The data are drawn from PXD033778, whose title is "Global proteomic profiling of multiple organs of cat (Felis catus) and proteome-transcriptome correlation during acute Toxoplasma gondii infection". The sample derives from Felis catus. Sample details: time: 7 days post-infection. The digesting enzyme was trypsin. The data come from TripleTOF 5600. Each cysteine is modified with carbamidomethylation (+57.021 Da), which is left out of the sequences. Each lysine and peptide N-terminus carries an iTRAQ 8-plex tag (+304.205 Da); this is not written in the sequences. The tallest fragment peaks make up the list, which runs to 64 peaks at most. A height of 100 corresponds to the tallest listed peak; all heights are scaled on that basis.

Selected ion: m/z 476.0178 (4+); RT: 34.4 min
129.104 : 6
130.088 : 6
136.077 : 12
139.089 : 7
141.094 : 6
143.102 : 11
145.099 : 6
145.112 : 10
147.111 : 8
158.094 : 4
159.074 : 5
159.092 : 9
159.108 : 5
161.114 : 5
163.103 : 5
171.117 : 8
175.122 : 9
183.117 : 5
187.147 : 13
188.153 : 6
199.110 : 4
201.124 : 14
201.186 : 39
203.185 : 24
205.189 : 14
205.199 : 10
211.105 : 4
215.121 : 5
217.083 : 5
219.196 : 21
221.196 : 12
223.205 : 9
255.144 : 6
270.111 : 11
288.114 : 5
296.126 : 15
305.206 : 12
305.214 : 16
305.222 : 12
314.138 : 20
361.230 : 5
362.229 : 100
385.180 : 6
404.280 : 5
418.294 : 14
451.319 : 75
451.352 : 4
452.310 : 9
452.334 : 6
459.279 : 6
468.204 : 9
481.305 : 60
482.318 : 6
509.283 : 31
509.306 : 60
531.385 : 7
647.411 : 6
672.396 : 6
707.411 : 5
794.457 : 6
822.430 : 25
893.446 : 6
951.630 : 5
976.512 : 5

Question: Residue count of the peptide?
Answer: The peptide has 12 residues.

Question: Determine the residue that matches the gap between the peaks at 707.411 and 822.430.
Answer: Taking the difference yields 115.019, in agreement with aspartate (D), residue mass 115.027.

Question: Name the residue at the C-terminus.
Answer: Lysine (K)

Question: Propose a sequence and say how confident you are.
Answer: GFPTDATLDDIK, confident

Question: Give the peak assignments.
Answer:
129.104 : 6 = ?
130.088 : 6 = ?
136.077 : 12 = ?
139.089 : 7 = ?
141.094 : 6 = ?
143.102 : 11 = ?
145.099 : 6 = ?
145.112 : 10 = ?
147.111 : 8 = ?
158.094 : 4 = ?
159.074 : 5 = ?
159.092 : 9 = ?
159.108 : 5 = ?
161.114 : 5 = ?
163.103 : 5 = ?
171.117 : 8 = ?
175.122 : 9 = ?
183.117 : 5 = ?
187.147 : 13 = ?
188.153 : 6 = ?
199.110 : 4 = ?
201.124 : 14 = ?
201.186 : 39 = ?
203.185 : 24 = ?
205.189 : 14 = ?
205.199 : 10 = ?
211.105 : 4 = ?
215.121 : 5 = ?
217.083 : 5 = ?
219.196 : 21 = ?
221.196 : 12 = ?
223.205 : 9 = ?
255.144 : 6 = ?
270.111 : 11 = ?
288.114 : 5 = ?
296.126 : 15 = ?
305.206 : 12 = ?
305.214 : 16 = cleaved tag
305.222 : 12 = ?
314.138 : 20 = ?
361.230 : 5 = ?
362.229 : 100 = b1
385.180 : 6 = ?
404.280 : 5 = ?
418.294 : 14 = ?
451.319 : 75 = y1
451.352 : 4 = ?
452.310 : 9 = ?
452.334 : 6 = ?
459.279 : 6 = ?
468.204 : 9 = ?
481.305 : 60 = a2
482.318 : 6 = ?
509.283 : 31 = ?
509.306 : 60 = b2
531.385 : 7 = ?
647.411 : 6 = ?
672.396 : 6 = ?
707.411 : 5 = b4
794.457 : 6 = y4
822.430 : 25 = b5
893.446 : 6 = ?
951.630 : 5 = ?
976.512 : 5 = b7-H2O

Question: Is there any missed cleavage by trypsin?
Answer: No.

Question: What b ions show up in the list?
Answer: b1, b2, b4 and b5.